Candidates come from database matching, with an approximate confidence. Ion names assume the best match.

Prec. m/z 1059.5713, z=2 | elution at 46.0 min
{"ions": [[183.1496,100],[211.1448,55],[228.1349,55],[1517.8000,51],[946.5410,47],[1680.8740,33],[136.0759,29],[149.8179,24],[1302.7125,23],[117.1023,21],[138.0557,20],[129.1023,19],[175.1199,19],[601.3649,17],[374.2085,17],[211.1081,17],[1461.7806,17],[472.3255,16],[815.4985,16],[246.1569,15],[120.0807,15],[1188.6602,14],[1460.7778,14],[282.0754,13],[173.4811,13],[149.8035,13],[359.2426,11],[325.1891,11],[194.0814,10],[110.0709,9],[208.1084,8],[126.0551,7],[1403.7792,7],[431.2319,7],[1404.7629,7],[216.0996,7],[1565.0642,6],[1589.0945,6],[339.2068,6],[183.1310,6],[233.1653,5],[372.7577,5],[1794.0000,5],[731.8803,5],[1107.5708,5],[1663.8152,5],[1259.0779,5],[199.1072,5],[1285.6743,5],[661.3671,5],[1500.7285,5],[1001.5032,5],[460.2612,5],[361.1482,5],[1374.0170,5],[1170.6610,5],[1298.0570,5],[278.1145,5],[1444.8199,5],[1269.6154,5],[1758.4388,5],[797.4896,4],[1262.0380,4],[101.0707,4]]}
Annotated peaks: 101.0707 (imm. Q); 136.0759 (imm. Y); 175.1199 (y1); 183.1496 (int PI-28); 211.1081 (b2-17); 211.1448 (int PI); 216.0996 (int TN); 228.1349 (b2); 246.1569 (y2); 278.1145 (int YGG); 325.1891 (b3); 359.2426 (y3); 374.2085 (int PIY); 431.2319 (int PIYG); 472.3255 (y4); 601.3649 (y5); 797.4896 (y6-18); 815.4985 (y6); 946.5410 (y7); 1170.6610 (y9-18); 1188.6602 (y9); 1285.6743 (y10-17); 1302.7125 (y10); 1403.7792 (y11); 1460.7778 (y12); 1461.7806 (y12 13C); 1500.7285 (b13-17); 1517.8000 (y13); 1663.8152 (y14-17); 1680.8740 (y14)
Proposed sequence: VQPIYGGTNEIMK(hib)ELIAR
Estimated probability: 0.90
Molecular formula: C94H156N24O29S; Intensity explained: 69%; Bonds covered: 15 of 17; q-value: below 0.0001; Neutral mass: 2117.128 Da; Order taken from the database: V1-Q2, E10-I11

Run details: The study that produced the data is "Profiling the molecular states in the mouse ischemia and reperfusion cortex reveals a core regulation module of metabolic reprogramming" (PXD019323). Organism of origin: Mus musculus. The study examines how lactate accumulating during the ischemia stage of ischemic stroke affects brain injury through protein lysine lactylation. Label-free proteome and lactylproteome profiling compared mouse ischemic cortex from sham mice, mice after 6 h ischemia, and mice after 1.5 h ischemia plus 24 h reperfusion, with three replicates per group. The enzyme used for digestion was trypsin. Fragmentation by HCD; spectra measured on Q Exactive Plus.